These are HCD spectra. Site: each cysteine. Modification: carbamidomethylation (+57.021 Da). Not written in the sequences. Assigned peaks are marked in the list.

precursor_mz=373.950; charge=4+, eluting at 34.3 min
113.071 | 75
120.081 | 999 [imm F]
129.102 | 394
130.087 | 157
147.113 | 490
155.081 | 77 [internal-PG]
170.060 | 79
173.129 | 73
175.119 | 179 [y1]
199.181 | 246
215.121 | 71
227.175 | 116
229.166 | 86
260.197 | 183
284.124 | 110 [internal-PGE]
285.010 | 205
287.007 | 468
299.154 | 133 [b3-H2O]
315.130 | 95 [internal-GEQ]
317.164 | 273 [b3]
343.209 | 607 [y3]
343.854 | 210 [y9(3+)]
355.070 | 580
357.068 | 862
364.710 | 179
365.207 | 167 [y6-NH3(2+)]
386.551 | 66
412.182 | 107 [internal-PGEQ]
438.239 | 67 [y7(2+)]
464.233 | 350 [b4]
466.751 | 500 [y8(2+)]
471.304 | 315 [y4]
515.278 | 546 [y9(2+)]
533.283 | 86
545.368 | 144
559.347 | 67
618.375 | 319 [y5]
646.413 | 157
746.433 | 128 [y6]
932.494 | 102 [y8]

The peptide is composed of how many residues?
A total of 13 residues.

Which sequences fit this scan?
KGMFPGEQFKPAR
Confidence: very high, 99%

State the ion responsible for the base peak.
m/z 120.081, ion imm F, the immonium ion of phenylalanine.